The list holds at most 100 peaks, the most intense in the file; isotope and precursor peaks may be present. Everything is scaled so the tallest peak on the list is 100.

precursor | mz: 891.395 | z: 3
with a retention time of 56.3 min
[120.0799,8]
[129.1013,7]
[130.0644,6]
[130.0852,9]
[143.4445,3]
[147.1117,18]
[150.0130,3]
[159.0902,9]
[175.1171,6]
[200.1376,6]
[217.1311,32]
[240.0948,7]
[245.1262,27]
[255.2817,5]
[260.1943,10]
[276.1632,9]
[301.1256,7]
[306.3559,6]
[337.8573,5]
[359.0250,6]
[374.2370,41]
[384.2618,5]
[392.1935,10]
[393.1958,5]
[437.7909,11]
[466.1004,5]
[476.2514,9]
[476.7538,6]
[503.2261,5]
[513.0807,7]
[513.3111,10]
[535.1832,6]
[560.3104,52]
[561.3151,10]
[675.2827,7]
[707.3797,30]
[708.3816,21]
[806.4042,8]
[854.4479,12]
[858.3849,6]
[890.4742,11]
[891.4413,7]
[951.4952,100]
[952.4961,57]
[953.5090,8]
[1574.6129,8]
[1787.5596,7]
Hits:
1. [+42.0106]-QWLESDSC[+57.0215]QKC[+57.0215]EQPFFWNIK, high, 90%
PTMs: acetylation on the N-terminus, carbamidomethylation on C8 and carbamidomethylation on C11
Formula: C120H170N30O36S2
Calculated monoisotopic mass: 2671.1835 Da
Bond coverage: 7 of 19
Organism: Homo sapiens
Neutral mass: 2671.163 Da
Ions assigned: 120.08 immonium F, 129.10 y1-H2O+, 130.09 y1-NH3+, 147.11 y1+, 159.09 immonium W, 217.13 int(PF-CO), 245.13 int(PF), 260.19 y2+, 301.13 int(WN), 374.24 y3+, 392.19 int(PFF), 393.20 int(PFF) M+1, 476.25 y7++, 476.75 y7++ M+1, 560.31 y4+, 561.32 y4+ M+1, 707.38 y5+, 708.38 y5+ M+1, 854.45 y6+, 951.50 y7+, 952.50 y7+ M+1

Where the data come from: The sample comes from Homo sapiens. The experiment used HCD for fragmentation.